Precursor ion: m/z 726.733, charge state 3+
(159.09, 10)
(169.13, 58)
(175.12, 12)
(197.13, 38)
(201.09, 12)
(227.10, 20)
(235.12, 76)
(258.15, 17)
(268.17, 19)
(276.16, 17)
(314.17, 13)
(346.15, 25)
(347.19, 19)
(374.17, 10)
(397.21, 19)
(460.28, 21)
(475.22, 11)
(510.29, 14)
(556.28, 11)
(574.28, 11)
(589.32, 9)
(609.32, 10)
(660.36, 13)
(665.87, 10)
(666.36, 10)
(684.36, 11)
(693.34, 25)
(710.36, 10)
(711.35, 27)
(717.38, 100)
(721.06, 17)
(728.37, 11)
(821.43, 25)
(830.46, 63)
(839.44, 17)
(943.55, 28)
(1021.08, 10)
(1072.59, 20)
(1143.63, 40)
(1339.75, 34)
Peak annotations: y(2) +EK = 276.16; y(3) +A = 347.19; y(4) +L = 460.28; y(5) +E = 589.32; y(6) +A = 660.36; y(7) +G = 717.38; y(8) +L = 830.46; y(9) +L = 943.55; y(10) +E = 1072.59; y(11) +A = 1143.63; y(13) +PV = 1339.75; b(2) +HP = 235.12; b(6) = 711.35; b(7) +K = 839.44; y(2)-H2O = 258.15; b(3)-H2O = 346.15; b(6)-H2O = 693.34; b(7)-H2O = 821.43; b(11)-H2O(2+) = 609.32; b(12)-H2O(2+) = 665.87; b(12)-NH3(2+) = 666.36; p-NH3(3+) = 721.06; int PV-CO = 169.13; int PV = 197.13; int AE = 201.09; int PE = 227.10; int PVA = 268.17; int AEL = 314.17; int PEF = 374.17; int PVAE = 397.21; int PEFT = 475.22; int PVAEL = 510.29; int PEFTV = 574.28
Possible identities:
#1 HPEFTVKPVAELLGAELAEK (confidence 0.99)
Elemental formula: C100H160N24O30; Theoretical neutral mass: 2177.1732 Da; Intensity explained: 92%; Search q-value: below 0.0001; Source protein: Methyltransferase, RsmB/NOP family (MXAN_2578, Q1D976); Location: 425-444; Protein's organism: Myxococcus xanthus; Order taken from the database: H1-P2, E3-V6, P8-V9, E19-K20

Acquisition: Sample from Myxococcus xanthus DK 1622. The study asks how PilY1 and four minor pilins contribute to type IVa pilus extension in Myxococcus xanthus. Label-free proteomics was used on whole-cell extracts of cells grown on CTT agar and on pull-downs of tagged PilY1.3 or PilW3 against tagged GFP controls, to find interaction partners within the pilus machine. Recorded for this sample: strain: DK1622 derivative. Proteolysis was carried out with trypsin. Instrument of acquisition: Q Exactive.